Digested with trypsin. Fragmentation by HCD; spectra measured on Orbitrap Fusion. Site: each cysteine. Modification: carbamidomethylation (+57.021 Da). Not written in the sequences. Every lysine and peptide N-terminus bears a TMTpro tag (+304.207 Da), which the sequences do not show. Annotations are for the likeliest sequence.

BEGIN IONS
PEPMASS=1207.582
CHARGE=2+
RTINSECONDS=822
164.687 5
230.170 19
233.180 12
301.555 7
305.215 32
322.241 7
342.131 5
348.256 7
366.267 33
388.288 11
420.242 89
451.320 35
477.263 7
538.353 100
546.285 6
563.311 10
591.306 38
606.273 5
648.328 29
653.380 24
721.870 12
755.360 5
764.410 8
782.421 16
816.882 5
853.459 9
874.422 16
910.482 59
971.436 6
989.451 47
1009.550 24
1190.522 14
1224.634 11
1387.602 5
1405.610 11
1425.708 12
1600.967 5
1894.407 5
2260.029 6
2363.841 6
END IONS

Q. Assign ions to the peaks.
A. 451.320 is y1 | 538.353 is y2 | 653.380 is y3 | 782.421 is y4 | 853.459 is y5 | 910.482 is y6 | 1009.550 is y7 | 1224.634 is y9 | 1425.708 is y11 | 420.242 is b1 | 477.263 is b2 | 591.306 is b3 | 648.328 is b4 | 874.422 is b6 | 989.451 is b7 | 1190.522 is b9 | 1405.610 is b11 | 764.410 is y4-H2O | 971.436 is b7-H2O | 1387.602 is b11-H2O | 563.311 is a3 | 342.131 is internal-PED | 305.215 is cleaved tag

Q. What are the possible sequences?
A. DGNGPEDSNSQVGAEDSK
Certainty: near certain

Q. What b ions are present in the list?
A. b1, b2, b3, b4, b6, b7, b9 and b11.

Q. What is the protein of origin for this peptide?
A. Opioid growth factor receptor (Ogfr, Q9QXY4), residues 464 to 481.